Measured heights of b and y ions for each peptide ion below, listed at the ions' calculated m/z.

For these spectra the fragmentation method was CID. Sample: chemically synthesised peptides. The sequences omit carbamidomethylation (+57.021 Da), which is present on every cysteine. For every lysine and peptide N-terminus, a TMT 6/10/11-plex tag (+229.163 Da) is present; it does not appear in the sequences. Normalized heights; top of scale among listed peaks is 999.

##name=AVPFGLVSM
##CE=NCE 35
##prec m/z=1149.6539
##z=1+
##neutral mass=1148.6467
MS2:
400.276 / 370 b2,
497.328 / 20 b3,
644.397 / 120 b4,
701.418 / 220 b5,
750.385 / 480 y7,
814.502 / 629 b6,
849.454 / 150 y8,
913.571 / 999 b7,
1000.603 / 490 b8

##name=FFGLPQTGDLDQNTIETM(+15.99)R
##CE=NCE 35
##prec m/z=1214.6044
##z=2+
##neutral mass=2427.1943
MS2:
377.239 / 90 b1,
423.202 / 40 y3,
524.307 / 160 b2,
552.245 / 40 y4,
581.328 / 450 b3,
665.329 / 40 y5,
694.413 / 999 b4,
755.346 / 10 y13 2+,
766.376 / 10 y6,
791.465 / 20 b5,
867.902 / 70 y15 2+,
880.419 / 30 y7,
919.524 / 120 b6,
1008.478 / 460 y8,
1020.572 / 120 b7,
1026.489 / 30 y18 2+,
1077.593 / 40 b8,
1123.505 / 60 y9,
1192.620 / 669 b9,
1236.589 / 320 y10,
1305.704 / 70 b10,
1351.616 / 40 y11,
1408.637 / 90 y12,
1420.731 / 959 b11,
1509.685 / 100 y13,
1548.790 / 50 b12,
1637.744 / 10 y14,
1662.833 / 60 b13,
1734.796 / 839 y15,
1763.880 / 20 b14,
1847.880 / 40 y16,
1876.964 / 70 b15,
1904.902 / 90 y17

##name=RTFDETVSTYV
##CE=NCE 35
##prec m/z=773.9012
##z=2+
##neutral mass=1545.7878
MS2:
281.150 / 100 y2,
382.197 / 10 y3,
386.271 / 50 b1,
439.732 / 60 b5 2+,
469.229 / 10 y4,
487.319 / 80 b2,
490.256 / 100 b6 2+,
539.790 / 250 b7 2+,
568.298 / 40 y5,
583.306 / 220 b8 2+,
634.387 / 739 b3,
669.345 / 30 y6,
715.362 / 999 b10 2+,
749.414 / 490 b4,
798.388 / 30 y7,
878.457 / 80 b5,
979.505 / 70 b6,
1060.483 / 20 y9,
1078.573 / 230 b7,
1165.605 / 110 b8,
1266.653 / 120 b9

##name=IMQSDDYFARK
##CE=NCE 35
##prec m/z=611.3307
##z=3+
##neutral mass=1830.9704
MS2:
343.254 / 30 b1,
376.276 / 60 y1,
457.276 / 999 y5 2+,
474.295 / 30 b2,
514.790 / 340 y6 2+,
679.849 / 30 y9 2+,
689.385 / 10 b4,
728.858 / 30 b10 2+,
745.369 / 150 y10 2+,
804.412 / 180 b5,
919.439 / 290 b6,
1082.503 / 20 b7

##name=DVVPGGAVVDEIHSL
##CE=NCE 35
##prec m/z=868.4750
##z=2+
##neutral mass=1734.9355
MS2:
345.197 / 150 b1,
356.193 / 70 y3,
444.266 / 80 b2,
456.245 / 10 y8 2+,
469.277 / 20 y4,
491.764 / 20 y9 2+,
543.334 / 220 b3,
597.312 / 30 y12 2+,
598.320 / 40 y5,
640.387 / 40 b4,
696.380 / 110 y14 2+,
697.408 / 80 b5,
713.346 / 50 y6,
754.430 / 160 b6,
759.412 / 360 b13 2+,
802.928 / 999 b14 2+,
812.415 / 240 y7,
825.467 / 170 b7,
911.483 / 30 y8,
924.535 / 70 b8,
1023.604 / 90 b9,
1039.542 / 30 y10,
1138.631 / 110 b10,
1193.616 / 170 y12,
1267.673 / 100 b11,
1292.684 / 20 y13,
1380.757 / 270 b12,
1391.753 / 90 y14

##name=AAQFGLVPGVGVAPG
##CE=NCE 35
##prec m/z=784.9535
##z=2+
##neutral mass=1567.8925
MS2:
244.129 / 40 y3,
400.219 / 20 y5,
647.371 / 20 b4,
653.362 / 519 y8,
752.430 / 190 y9,
817.477 / 80 b6,
916.545 / 999 b7,
1070.620 / 10 b9,
1169.688 / 80 b10,
1325.778 / 150 b12,
1396.815 / 330 b13

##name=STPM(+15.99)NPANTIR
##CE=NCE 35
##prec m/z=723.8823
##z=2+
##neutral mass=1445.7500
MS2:
288.203 / 80 y2,
317.202 / 440 b1,
389.251 / 80 y3,
418.250 / 919 b2,
466.735 / 80 y8 2+,
503.294 / 60 y4,
515.303 / 60 b3,
565.785 / 20 y10 2+,
574.331 / 40 y5,
662.338 / 120 b4,
671.383 / 719 y6,
776.381 / 400 b5,
785.426 / 200 y7,
873.434 / 20 b6,
932.462 / 20 y8,
944.471 / 160 b7,
1029.515 / 999 y9,
1058.514 / 80 b8,
1130.562 / 260 y10,
1159.562 / 80 b9,
1272.646 / 240 b10

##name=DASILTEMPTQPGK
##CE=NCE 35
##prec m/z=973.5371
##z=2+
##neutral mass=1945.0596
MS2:
345.197 / 90 b1,
376.276 / 110 y1,
416.234 / 90 b2,
433.297 / 40 y2,
503.266 / 230 b3,
530.350 / 839 y3,
616.350 / 320 b4,
658.409 / 50 y4,
729.434 / 390 b5,
759.456 / 60 y5,
830.482 / 200 b6,
856.509 / 999 y6,
959.525 / 310 b7,
987.549 / 350 y7,
1090.565 / 759 b8,
1116.592 / 160 y8,
1187.618 / 20 b9,
1217.640 / 320 y9,
1288.666 / 60 b10,
1330.724 / 250 y10,
1416.724 / 260 b11,
1443.808 / 50 y11,
1530.840 / 40 y12,
1570.798 / 20 b13,
1601.877 / 50 y13

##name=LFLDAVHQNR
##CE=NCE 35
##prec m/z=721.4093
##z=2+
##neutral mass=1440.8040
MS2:
289.162 / 60 y2,
343.254 / 859 b1,
362.696 / 20 y6 2+,
417.220 / 160 y3,
476.752 / 50 y8 2+,
490.323 / 899 b2,
513.303 / 140 b7 2+,
550.286 / 120 y9 2+,
554.279 / 450 y4,
577.332 / 240 b8 2+,
603.407 / 709 b3,
634.353 / 260 b9 2+,
653.348 / 200 y5,
724.385 / 170 y6,
789.471 / 539 b5,
839.412 / 559 y7,
888.539 / 829 b6,
952.496 / 490 y8,
1025.598 / 240 b7,
1099.564 / 999 y9,
1153.657 / 90 b8,
1267.700 / 190 b9